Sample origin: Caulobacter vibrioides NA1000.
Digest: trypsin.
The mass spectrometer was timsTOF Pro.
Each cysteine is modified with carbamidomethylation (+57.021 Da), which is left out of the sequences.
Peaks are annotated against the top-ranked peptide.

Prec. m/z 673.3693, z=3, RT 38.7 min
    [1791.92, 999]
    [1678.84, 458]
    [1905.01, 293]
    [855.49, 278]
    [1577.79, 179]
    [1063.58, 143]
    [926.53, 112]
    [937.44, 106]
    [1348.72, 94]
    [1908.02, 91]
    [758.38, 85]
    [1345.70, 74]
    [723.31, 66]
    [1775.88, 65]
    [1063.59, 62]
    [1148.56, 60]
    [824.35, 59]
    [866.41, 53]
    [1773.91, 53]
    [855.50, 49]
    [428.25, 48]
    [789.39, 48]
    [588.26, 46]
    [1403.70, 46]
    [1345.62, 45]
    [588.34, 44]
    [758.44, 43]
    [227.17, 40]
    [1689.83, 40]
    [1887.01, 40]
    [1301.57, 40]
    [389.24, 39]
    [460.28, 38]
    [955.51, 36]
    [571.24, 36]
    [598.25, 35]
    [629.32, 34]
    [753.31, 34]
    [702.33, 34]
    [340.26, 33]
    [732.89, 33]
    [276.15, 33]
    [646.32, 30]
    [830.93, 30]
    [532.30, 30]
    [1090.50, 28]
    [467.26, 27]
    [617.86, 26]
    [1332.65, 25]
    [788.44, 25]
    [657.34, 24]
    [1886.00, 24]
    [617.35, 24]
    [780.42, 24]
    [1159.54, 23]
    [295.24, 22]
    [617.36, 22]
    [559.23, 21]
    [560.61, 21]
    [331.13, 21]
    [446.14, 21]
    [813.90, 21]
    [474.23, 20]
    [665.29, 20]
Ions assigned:
227.17,b2
276.15,y2
340.26,b3
389.24,y3
428.25,y8(2+)
460.28,y4
467.26,internal PGLQA
532.30,y10(2+)
588.34,y5
617.35,y12(2+)
758.44,y7
789.39,y15(2+)
830.93,y16-18(2+)
855.49,y8
926.53,y9
955.51,b9
1063.59,y10
1348.72,y13
1577.79,y15
1678.84,y16
1773.91,y17-18
1791.92,y17
1887.01,y18-18
1905.01,y18
Matches:
#1 ILLTNDDGIHAPGLQALEK	confident
Elemental formula: C89H148N24O29 | Calculated mass: 2017.0844 Da | Matched intensity: 65% | Species: Caulobacter vibrioides | Neutral mass: 2017.086 Da